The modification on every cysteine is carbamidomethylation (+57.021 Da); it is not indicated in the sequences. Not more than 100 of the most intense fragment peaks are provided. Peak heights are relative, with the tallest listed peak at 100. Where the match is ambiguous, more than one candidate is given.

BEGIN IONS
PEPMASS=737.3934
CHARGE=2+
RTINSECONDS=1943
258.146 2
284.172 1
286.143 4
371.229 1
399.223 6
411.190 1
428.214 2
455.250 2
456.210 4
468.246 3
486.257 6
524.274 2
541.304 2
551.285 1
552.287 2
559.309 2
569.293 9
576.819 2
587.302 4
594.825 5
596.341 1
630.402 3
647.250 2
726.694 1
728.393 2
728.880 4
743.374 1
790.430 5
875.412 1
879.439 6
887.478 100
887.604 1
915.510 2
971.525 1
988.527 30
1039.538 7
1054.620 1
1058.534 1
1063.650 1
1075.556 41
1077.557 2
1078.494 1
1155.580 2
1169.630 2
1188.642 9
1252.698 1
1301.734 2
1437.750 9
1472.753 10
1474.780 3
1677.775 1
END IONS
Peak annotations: 630.402 [y6]; 790.430 [y7]; 887.478 [y8]; 988.527 [y9]; 1075.556 [y10]; 1188.642 [y11]; 594.825 [y11++]; 1301.734 [y12]; 286.143 [b3]; 399.223 [b4]; 486.257 [b5]; 587.302 [b6]; 1058.534 [y10-NH3]; 468.246 [b5-H2O]; 569.293 [b6-H2O]; 258.146 [a3]; 371.229 [a4]; 559.309 [a6]; 728.393 [prec-H2O++]; 728.880 [prec-NH3++]
Sequence: DGLLSTPCVSAVVR (almost certain, 99%)
Elemental formula: C62H108N18O21S
Explained intensity: 76%
Backbone bonds with an ion: 7 of 13
Order taken from the database: D1-G2, V9-R14

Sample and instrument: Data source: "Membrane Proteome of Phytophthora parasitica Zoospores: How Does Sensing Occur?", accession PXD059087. The sample was obtained from Phytophthora nicotianae. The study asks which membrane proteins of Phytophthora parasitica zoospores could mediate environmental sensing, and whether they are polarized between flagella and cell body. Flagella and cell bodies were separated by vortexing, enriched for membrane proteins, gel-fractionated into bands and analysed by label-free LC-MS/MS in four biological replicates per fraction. Conditions of this sample: material: zoospore cell body membrane fraction; time: zoospore stage; medium: V8 liquid medium, then 2% water agar for 7 days, zoospores released in water; extract: membrane-enriched (Mem-PER), SDS-PAGE gel band in-gel tryptic digest. The protein sample was treated with trypsin for digestion. Instrument of acquisition: timsTOF Pro.